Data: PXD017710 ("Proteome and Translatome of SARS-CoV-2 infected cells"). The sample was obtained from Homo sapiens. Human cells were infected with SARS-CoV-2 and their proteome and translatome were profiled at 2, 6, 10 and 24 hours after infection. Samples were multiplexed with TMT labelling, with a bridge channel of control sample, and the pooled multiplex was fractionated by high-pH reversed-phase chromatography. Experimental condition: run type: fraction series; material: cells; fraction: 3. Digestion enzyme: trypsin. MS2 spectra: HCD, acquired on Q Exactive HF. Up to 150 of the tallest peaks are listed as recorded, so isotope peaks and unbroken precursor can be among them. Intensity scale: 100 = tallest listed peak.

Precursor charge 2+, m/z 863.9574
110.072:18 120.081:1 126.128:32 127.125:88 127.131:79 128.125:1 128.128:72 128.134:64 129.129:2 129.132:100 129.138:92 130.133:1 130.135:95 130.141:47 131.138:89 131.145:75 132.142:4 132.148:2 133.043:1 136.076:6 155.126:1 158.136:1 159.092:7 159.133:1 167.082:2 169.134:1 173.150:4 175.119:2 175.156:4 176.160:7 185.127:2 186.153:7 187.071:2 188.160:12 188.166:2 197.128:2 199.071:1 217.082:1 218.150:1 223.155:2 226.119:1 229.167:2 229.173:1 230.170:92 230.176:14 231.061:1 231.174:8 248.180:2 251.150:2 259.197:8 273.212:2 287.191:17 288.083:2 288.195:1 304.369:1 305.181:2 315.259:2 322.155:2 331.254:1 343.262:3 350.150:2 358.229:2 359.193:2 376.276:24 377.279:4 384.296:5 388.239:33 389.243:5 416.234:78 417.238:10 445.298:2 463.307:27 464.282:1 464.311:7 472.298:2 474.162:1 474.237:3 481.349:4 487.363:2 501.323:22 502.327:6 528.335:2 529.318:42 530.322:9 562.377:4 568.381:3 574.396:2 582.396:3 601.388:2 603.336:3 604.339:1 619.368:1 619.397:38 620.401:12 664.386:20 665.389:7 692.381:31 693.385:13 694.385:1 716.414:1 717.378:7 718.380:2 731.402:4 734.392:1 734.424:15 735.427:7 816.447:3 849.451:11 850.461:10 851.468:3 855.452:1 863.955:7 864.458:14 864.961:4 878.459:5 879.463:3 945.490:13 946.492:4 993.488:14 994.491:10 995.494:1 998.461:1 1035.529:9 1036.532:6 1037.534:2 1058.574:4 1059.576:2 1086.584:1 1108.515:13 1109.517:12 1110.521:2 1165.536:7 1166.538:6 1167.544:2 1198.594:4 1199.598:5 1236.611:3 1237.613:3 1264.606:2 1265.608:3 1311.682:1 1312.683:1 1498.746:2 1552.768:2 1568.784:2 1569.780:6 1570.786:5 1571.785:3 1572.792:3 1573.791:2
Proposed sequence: [+229.1629]-GELYWDDGVSK[+229.1629], 99%
Modified residues: a TMT 6/10/11-plex tag on the N-terminus and a TMT 6/10/11-plex tag on K11; Molecular formula: C73[13C]8H121N15[15N]2O24; Calculated mass: 1725.8979 Da; Mass error: +1.3 ppm; Intensity explained: 88%; Protein: Probable maltase-glucoamylase 2 (MGAM2, Q2M2H8); Residues: 801-811; Protein's organism: Homo sapiens; Order not shown by the fragments: none
Ion assignments:
* 376.276 = y1
* 463.307 = y2
* 562.377 = y3
* 619.397 = y4
* 734.424 = y5
* 849.451 = y6
* 1035.529 = y7
* 1198.594 = y8
* 1311.682 = y9
* 287.191 = b1
* 416.234 = b2
* 529.318 = b3
* 692.381 = b4
* 878.459 = b5
* 993.488 = b6
* 1108.515 = b7
* 1165.536 = b8
* 1264.606 = b9
* 445.298 = y2-H2O
* 601.388 = y4-H2O
* 716.414 = y5-H2O
* 259.197 = a1
* 388.239 = a2
* 501.323 = a3
* 664.386 = a4
* 850.461 = a5
* 1236.611 = a9
* 863.955 = prec²⁺
* 231.061 = internal DD
* 288.083 = internal DDG
* 322.155 = internal YW-CO
* 350.150 = internal YW
* 474.162 = internal WDDG
* 136.076 = Imm-Y
* 159.092 = Imm-W
* 230.170 = cleaved tag
* 126.128 = reporter ion
* 127.125 = reporter ion
* 127.131 = reporter ion
* 128.125 = reporter ion
* 128.128 = reporter ion
* 128.134 = reporter ion
* 129.129 = reporter ion
* 129.132 = reporter ion
* 129.138 = reporter ion
* 130.133 = reporter ion
* 130.135 = reporter ion
* 130.141 = reporter ion
* 131.138 = reporter ion
* 131.145 = reporter ion
* 132.142 = reporter ion isotope
* 132.148 = reporter ion isotope
* 231.174 = cleaved tag isotope
* 288.195 = b1 isotope
* 377.279 = y1 isotope
* 389.243 = a2 isotope
* 417.238 = b2 isotope
* 464.311 = y2 isotope
* 502.327 = a3 isotope
* 530.322 = b3 isotope
* 620.401 = y4 isotope
* 665.389 = a4 isotope
* 693.385 = b4 isotope
* 694.385 = b4 2nd isotope
* 735.427 = y5 isotope
* 851.468 = a5 isotope
* 864.458 = prec²⁺ isotope
* 864.961 = prec²⁺ 2nd isotope
* 879.463 = b5 isotope
* 994.491 = b6 isotope
* 995.494 = b6 2nd isotope
* 1036.532 = y7 isotope
* 1037.534 = y7 2nd isotope
* 1109.517 = b7 isotope
* 1110.521 = b7 2nd isotope
* 1166.538 = b8 isotope
* 1167.544 = b8 2nd isotope
* 1199.598 = y8 isotope
* 1237.613 = a9 isotope
* 1265.608 = b9 isotope
* 1312.683 = y9 isotope